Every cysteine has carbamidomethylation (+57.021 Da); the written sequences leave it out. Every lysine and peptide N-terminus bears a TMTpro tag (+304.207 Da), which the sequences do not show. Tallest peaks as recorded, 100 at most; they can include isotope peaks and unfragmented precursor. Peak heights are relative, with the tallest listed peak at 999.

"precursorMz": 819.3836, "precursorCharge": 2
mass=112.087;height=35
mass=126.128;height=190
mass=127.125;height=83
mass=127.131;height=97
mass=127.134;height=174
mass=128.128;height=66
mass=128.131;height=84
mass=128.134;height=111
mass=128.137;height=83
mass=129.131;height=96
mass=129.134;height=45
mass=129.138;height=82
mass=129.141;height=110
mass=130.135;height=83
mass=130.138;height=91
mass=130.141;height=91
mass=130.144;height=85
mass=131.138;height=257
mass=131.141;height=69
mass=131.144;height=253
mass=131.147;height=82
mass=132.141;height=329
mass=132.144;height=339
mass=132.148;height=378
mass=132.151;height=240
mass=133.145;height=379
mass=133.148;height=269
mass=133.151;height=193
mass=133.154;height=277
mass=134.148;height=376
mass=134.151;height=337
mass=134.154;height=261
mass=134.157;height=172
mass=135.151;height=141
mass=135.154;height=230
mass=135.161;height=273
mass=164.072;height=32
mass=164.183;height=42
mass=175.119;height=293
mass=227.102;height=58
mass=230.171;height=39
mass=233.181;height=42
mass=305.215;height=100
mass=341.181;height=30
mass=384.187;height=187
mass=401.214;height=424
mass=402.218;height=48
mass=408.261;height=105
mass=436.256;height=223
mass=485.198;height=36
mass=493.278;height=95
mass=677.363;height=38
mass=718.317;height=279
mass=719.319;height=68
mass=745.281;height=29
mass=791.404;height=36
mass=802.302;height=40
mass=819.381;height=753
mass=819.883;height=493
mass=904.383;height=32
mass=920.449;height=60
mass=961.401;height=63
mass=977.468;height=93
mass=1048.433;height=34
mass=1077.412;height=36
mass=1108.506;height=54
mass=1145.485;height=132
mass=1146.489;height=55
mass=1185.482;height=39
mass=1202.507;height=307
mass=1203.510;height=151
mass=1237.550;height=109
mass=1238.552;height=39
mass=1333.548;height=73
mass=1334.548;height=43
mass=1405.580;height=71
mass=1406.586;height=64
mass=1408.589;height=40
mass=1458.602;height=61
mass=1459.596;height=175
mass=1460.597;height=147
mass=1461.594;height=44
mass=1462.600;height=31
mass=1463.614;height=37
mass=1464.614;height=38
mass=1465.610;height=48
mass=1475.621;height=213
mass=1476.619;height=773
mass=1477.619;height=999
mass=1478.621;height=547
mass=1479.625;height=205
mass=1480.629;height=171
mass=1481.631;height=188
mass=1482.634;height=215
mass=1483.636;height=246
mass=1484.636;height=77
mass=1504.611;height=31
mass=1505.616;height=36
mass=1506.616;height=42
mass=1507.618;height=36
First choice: MGPSGGEGMEPER
ID confidence: 0.99
Modified residues: only the fixed ones
Theoretical neutral mass: 1636.7510 Da
Taxon: Homo sapiens
Peak identities: 112.087 Imm-R-17, 126.128 reporter ion, 127.125 reporter ion, 127.131 reporter ion, 127.134 reporter ion, 128.128 reporter ion, 128.131 reporter ion, 128.134 reporter ion, 128.137 reporter ion, 129.131 reporter ion, 129.134 reporter ion, 129.138 reporter ion, 129.141 reporter ion, 130.135 reporter ion, 130.138 reporter ion, 130.141 reporter ion, 130.144 reporter ion, 131.138 reporter ion, 131.141 reporter ion, 131.144 reporter ion, 131.147 reporter ion, 132.141 reporter ion, 132.144 reporter ion, 132.148 reporter ion, 132.151 reporter ion, 133.145 reporter ion, 133.148 reporter ion, 133.151 reporter ion, 133.154 reporter ion, 134.148 reporter ion, 134.151 reporter ion, 134.154 reporter ion, 134.157 reporter ion, 135.151 reporter ion, 135.154 reporter ion, 135.161 reporter ion, 175.119 y1, 305.215 intact tag, 384.187 y3-17, 401.214 y3, 402.218 y3 13C, 408.261 a1, 436.256 b1, 485.198 int PSGGEG, 493.278 b2, 677.363 b4, 718.317 y6, 719.319 y6 13C, 791.404 b6, 819.381 prec^2+, 819.883 prec^2+ 13C, 904.383 y8, 920.449 b7, 961.401 y9, 977.468 b8, 1048.433 y10, 1108.506 b9, 1145.485 y11, 1146.489 y11 13C, 1185.482 y12-17, 1202.507 y12, 1203.510 y12 13C, 1237.550 b10, 1238.552 b10 13C

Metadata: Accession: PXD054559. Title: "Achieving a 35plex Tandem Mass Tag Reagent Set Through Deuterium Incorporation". The sample under study is from Homo sapiens. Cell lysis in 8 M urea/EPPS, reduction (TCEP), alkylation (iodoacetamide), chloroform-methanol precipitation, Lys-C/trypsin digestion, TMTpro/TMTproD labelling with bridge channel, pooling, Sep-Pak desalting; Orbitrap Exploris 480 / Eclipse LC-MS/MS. Recorded for this sample: material: cells. Proteins were cut into peptides with trypsin. Fragment ions were generated by HCD.